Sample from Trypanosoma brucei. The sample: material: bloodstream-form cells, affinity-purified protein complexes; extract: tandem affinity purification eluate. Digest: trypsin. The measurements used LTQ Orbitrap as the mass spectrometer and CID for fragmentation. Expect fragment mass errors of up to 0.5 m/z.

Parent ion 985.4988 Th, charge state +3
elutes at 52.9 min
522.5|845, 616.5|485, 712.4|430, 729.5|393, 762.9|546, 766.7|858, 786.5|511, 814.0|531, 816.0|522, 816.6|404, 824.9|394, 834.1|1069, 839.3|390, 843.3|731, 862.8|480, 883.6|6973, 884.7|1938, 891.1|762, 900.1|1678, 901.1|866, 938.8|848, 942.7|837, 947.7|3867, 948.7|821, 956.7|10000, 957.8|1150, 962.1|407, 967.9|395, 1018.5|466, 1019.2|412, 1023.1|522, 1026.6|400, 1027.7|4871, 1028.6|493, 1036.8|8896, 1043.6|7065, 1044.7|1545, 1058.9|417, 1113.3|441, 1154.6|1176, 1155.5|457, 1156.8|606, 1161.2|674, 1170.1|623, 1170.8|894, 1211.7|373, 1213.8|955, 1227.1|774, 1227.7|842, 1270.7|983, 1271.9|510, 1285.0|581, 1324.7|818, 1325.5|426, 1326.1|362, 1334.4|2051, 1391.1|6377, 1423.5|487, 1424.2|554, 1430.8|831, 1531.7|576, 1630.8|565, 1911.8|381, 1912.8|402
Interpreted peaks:
616.5  y5
729.5  y6
786.5  y7
883.6  y8
1043.6  y9
522.5  y9^2
1156.8  y10
1213.8  y11
1270.7  y12
1430.8  y13
1531.7  y14
766.7  y14^2
1630.8  y15
816.0  y15^2
1154.6  b10
1211.7  b11
1324.7  b12
900.1  b17^2
956.7  b18^2
1036.8  b19^2
1170.1  b22^2
1227.1  b23^2
1285.0  b24^2
1334.4  b25^2
1391.1  b26^2
1026.6  y9-NH3
834.1  b15-H2O^2
891.1  b17-H2O^2
947.7  b18-H2O^2
1027.7  b19-H2O^2
1161.2  b22-H2O^2
884.7  y8 M+1
1044.7  y9 M+1
1155.5  b10 M+1
1271.9  y12 M+1
1325.5  b12 M+1
Assignment: IHFNPTETTIGIVTC[+57.0215]GGIC[+57.0215]PGLNDVIR 0.99
Chemical formula: C128H208N36O40S2 | Error: -1.5 ppm | Intensity explained: 82% | Source protein: ATP-dependent 6-phosphofructokinase (pfk, O15648) | Protein positions: 91-117 | Species: Trypanosoma brucei | Precursor neutral mass: 2953.475 Da | Residues whose order the peaks leave open: I1-I10